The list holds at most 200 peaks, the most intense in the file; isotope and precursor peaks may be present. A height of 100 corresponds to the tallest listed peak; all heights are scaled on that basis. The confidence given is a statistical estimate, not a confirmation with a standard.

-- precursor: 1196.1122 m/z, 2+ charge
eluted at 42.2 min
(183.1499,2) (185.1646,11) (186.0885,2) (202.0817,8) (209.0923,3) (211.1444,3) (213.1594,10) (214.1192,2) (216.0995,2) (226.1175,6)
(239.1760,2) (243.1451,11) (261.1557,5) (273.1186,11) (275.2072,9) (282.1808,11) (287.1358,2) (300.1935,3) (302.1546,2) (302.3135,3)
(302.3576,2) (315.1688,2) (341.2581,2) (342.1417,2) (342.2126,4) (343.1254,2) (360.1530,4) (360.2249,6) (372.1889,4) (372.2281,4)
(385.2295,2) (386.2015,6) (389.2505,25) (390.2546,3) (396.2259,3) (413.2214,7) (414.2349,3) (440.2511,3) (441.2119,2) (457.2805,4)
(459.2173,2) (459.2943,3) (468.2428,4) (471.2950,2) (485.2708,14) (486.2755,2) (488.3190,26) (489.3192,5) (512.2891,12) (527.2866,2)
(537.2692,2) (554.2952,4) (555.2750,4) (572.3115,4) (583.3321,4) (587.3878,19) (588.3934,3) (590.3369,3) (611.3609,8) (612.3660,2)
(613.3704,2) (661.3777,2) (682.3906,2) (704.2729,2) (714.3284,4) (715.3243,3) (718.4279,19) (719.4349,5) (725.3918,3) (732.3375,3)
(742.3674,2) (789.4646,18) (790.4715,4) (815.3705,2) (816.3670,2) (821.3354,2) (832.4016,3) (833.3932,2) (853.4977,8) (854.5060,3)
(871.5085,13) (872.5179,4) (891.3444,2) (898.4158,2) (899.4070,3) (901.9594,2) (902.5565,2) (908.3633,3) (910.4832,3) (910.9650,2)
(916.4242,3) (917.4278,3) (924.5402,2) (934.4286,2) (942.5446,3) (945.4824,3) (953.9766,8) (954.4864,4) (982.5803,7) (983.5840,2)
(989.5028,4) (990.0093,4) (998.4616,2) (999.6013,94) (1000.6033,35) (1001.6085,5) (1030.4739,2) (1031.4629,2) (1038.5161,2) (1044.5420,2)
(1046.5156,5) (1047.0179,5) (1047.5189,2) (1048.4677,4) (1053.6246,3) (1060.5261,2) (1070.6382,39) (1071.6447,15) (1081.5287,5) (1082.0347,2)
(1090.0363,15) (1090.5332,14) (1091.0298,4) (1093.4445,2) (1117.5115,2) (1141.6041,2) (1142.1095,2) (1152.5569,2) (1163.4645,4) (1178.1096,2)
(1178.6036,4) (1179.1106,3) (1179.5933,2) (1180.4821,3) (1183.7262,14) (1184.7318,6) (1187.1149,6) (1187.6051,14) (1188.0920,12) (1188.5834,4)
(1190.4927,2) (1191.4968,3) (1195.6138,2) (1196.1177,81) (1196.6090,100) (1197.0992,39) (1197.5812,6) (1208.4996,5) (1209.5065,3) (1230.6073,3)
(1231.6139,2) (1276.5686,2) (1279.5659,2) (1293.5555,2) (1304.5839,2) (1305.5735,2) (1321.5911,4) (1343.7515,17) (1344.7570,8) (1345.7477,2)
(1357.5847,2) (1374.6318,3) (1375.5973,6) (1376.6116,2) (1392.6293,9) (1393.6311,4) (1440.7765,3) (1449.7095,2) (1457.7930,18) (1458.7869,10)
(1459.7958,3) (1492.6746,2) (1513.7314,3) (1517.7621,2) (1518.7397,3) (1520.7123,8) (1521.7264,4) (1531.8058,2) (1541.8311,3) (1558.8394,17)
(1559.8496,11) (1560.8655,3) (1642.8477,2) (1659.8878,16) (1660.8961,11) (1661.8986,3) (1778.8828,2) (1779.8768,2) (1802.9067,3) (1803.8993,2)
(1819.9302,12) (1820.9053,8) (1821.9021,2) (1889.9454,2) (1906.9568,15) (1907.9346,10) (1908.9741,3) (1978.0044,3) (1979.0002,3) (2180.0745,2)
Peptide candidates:
#1 VISNASC(+57.02)TTNC(+57.02)LAPLAMVVNKK, probability 0.99
Modified residues: carbamidomethylation on C7 and carbamidomethylation on C11 | Monoisotopic mass: 2390.2120 Da | Precursor mass error: -0.9 ppm | Matched intensity: 77% | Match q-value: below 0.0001 | Protein match: Glyceraldehyde-3-phosphate dehydrogenase (QR46_3453, A0A132NR14) | Position in protein: 146-167 | Taxon: Giardia duodenalis | Neutral mass: 2390.210 Da
Labelled peaks:
y2: 275.2072
y3: 389.2505
y4: 488.3190
y5: 587.3878
y6: 718.4279
y7: 789.4646
y8: 902.5565
y9: 999.6013
y10: 1070.6382
y11: 1183.7262
y12: 1343.7515
y13: 1457.7930
y14: 1558.8394
y15: 1659.8878
y16: 1819.9302
y17: 1906.9568
y17²⁺: 953.9766
y18: 1978.0044
y18²⁺: 989.5028
y19²⁺: 1046.5156
y20²⁺: 1090.0363
b2: 213.1594
b3: 300.1935
b4: 414.2349
b5: 485.2708
b6: 572.3115
b7: 732.3375
b8: 833.3932
b9: 934.4286
b10: 1048.4677
b11: 1208.4996
b12: 1321.5911
b13: 1392.6293
y3-NH3: 372.2281
y4-NH3: 471.2950
y9-NH3: 982.5803
y10-NH3: 1053.6246
y13-NH3: 1440.7765
y14-NH3: 1541.8311
y15-NH3: 1642.8477
y16-NH3: 1802.9067
y16-NH3²⁺: 901.9594
y17-NH3: 1889.9454
y20-NH3²⁺: 1081.5287
b3-H2O: 282.1808
b4-H2O: 396.2259
b5-NH3: 468.2428
b6-H2O: 554.2952
b6-NH3: 555.2750
b7-H2O: 714.3284
b8-H2O: 815.3705
b9-H2O: 916.4242
b10-H2O: 1030.4739
b11-H2O: 1190.4927
b13-H2O: 1374.6318
b13-NH3: 1375.5973
a2: 185.1646
p-H2O²⁺: 1187.1149
p-NH3²⁺: 1187.6051
p²⁺: 1196.1177
internal-PL-CO: 183.1499
internal-NA: 186.0885
internal-SN: 202.0817
internal-PL: 211.1444
internal-VN: 214.1192
internal-TN: 216.0995
internal-NK: 243.1451
internal-SNA: 273.1186
internal-AMV: 302.1546
internal-ISN: 315.1688
internal-VNK: 342.2126
internal-SNAS: 360.1530
internal-ISNA: 386.2015
internal-PLAM: 413.2214
internal-PLAMV: 512.2891
internal-PLAMVV: 611.3609
y3 M+1: 390.2546
b5 M+1: 486.2755
y4 M+1: 489.3192
y5 M+1: 588.3934
internal-PLAMVV M+1: 612.3660
y6 M+1: 719.4349
y7 M+1: 790.4715
b8-H2O M+1: 816.3670
b9-H2O M+1: 917.4278
y17²⁺ M+1: 954.4864
y9-NH3 M+1: 983.5840
y18²⁺ M+1: 990.0093
y9 M+1: 1000.6033
y9 M+2: 1001.6085
y19²⁺ M+1: 1047.0179
y19²⁺ M+2: 1047.5189
y10 M+1: 1071.6447
y20-NH3²⁺ M+1: 1082.0347
y20²⁺ M+1: 1090.5332
y20²⁺ M+2: 1091.0298
y11 M+1: 1184.7318
p²⁺ M+1: 1196.6090
b11 M+1: 1209.5065
y12 M+1: 1344.7570
b13-NH3 M+1: 1376.6116
b13 M+1: 1393.6311
y13 M+1: 1458.7869
y13 M+2: 1459.7958
y14 M+1: 1559.8496
y14 M+2: 1560.8655
y15 M+1: 1660.8961
y15 M+2: 1661.8986
y16-NH3 M+1: 1803.8993
y18 M+1: 1979.0002

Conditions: The sample derives from Giardia duodenalis assemblage B. Recorded for this sample: strain: WBC6; material: trophozoites; genotype: wild type (untransfected); medium: modified TYI-S-33. Protein digestion was performed with trypsin. Acquired on Q Exactive HF with HCD.